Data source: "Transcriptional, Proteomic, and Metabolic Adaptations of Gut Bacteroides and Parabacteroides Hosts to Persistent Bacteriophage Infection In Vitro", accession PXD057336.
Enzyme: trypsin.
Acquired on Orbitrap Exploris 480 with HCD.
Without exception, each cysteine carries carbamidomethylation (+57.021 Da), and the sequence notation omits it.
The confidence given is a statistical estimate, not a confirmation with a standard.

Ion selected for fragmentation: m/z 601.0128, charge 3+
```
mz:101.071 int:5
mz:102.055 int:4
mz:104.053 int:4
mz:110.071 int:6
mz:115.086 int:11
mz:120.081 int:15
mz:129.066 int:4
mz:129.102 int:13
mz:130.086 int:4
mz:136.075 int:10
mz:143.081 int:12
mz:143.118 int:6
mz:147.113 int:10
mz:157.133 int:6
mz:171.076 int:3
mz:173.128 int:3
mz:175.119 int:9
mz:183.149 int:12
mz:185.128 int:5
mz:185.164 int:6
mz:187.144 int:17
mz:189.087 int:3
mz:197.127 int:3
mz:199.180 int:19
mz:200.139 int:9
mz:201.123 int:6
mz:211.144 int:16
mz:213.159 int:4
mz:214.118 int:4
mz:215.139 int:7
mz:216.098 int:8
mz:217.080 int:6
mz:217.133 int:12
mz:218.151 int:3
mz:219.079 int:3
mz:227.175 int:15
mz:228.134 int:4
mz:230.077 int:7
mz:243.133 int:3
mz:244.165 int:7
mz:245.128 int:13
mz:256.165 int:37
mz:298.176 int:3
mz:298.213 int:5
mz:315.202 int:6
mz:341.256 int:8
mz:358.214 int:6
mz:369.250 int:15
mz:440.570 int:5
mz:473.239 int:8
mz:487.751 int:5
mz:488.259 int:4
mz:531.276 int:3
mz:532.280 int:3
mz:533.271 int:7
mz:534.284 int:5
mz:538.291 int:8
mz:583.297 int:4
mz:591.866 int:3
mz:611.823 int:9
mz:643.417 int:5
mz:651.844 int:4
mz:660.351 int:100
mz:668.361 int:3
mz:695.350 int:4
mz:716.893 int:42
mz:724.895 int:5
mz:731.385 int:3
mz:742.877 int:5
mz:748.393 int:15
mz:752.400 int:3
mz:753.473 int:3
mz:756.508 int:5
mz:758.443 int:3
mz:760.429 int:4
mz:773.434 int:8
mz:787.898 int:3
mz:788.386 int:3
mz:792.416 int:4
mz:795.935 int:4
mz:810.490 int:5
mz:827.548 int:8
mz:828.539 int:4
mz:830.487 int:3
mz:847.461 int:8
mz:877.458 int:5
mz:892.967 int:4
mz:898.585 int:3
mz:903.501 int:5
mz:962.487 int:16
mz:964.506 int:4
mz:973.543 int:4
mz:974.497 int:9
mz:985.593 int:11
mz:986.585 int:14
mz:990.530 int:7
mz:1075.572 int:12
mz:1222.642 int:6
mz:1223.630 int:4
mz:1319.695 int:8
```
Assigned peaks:
Imm-E	102.055
a2	115.086
Imm-F	120.081
b2	143.081
int AL-CO	157.133
y1	175.119
int LP-CO	183.149
int AL	185.128
int SE-CO	189.087
int LI-CO	199.180
int LP	211.144
int SE	217.080
int PF-CO	217.133
int LI	227.175
int PF	245.128
b3	256.165
int ALI	298.213
int VSK	315.202
a4	341.256
int LPF	358.214
b4	369.250
y9-NH3++	473.239
y5	533.271
y10++	538.291
y11++	611.823
y12++	660.351
y13++	716.893
y7	748.393
y14++	773.434
y8	847.461
y9	962.487
y10	1075.572
y11	1222.642
y12	1319.695
Rank 1: AALILPFLDVSKSEAAR
Certainty: 99%
Competing matches: n/a
Modifications: none | Formula: C82H137N21O24 | Intensity explained: 58% | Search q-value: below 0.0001